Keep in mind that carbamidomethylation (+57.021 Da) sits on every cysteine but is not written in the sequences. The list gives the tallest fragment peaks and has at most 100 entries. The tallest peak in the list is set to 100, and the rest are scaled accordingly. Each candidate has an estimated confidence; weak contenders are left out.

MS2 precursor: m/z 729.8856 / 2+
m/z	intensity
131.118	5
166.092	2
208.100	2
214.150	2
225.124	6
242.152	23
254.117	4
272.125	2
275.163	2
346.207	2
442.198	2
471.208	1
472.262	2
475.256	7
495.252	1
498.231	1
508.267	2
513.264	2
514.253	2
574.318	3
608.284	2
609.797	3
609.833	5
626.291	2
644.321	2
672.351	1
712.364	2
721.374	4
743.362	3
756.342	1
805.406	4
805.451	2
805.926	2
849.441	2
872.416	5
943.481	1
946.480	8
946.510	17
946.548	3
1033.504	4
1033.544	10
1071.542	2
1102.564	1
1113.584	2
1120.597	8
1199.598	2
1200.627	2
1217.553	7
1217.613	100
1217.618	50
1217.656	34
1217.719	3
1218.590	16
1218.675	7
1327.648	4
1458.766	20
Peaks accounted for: [(346.207, "y3 +AQK"), (475.256, "y4 +E"), (574.318, "y5 +V"), (721.374, "y6 +F"), (849.441, "y7 +Q"), (946.510, "y8 +P"), (1033.544, "y9 +S"), (1217.618, "y11 +PS"), (242.152, "b2 +IQ"), (513.264, "b5 +PSS"), (508.267, "y9-H2O²⁺"), (1102.564, "y10-H2O"), (1199.598, "y11-H2O"), (1327.648, "y12-H2O"), (225.124, "b2-NH3"), (495.252, "b5-H2O"), (1458.766, "precursor"), (272.125, "internal-PSS")]
Matches: {"IQPSSPQFVEAQK": "near certain"}
PTMs: none
Bonds covered: 8 of 12
Protein match: Sh3-containing grb2 protein 1 (Endophilin II) (D915_000876, A0A4E0RJ90)
Species: Fasciola hepatica
Neutral mass: 1457.757 Da
Stretches of unproven order: I1-Q2, P3-S4, A11-K13

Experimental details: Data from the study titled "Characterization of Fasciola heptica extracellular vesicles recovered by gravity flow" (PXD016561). Sample: Fasciola hepatica. Experimental condition: material: extracellular vesicles from excretory-secretory products; time: adult stage, 5 h culture; extract: gravity flow dialysis isolation. Peptides were produced with trypsin as the protease.